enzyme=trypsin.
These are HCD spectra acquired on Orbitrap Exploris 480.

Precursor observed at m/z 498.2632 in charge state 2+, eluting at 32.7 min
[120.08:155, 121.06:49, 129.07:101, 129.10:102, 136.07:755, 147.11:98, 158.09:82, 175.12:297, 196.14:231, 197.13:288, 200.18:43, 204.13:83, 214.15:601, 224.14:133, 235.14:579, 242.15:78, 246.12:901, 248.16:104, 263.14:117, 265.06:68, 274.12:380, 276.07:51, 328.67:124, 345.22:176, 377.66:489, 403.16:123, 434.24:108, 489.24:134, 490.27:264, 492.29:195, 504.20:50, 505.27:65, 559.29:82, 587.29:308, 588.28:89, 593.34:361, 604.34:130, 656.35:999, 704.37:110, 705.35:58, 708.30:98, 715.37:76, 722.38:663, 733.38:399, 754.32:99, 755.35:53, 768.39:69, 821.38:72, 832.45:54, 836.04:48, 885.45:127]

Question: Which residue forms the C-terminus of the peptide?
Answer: K (lysine).

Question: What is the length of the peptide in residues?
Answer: The peptide is 8 residues long.

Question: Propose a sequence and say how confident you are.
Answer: YVEVAWTK (99%)

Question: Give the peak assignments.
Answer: 136.07 imm Y | 235.14 a2 | 733.38 y6 | 604.34 y5 | 263.14 b2 | 434.24 y3 | 248.16 y2 | 129.10 y1-H2O | 147.11 y1 | 715.37 y6-H2O | 505.27 y4 | 832.45 y7

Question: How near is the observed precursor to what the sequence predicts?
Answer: Theoretical m/z 498.2635; mass error -0.5 ppm.

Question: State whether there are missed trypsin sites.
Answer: There are none.

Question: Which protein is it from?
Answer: Ras GTPase-activating protein gap-2 (gap-2, Q8MLZ5), residues 668 to 675.

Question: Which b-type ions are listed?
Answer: b2.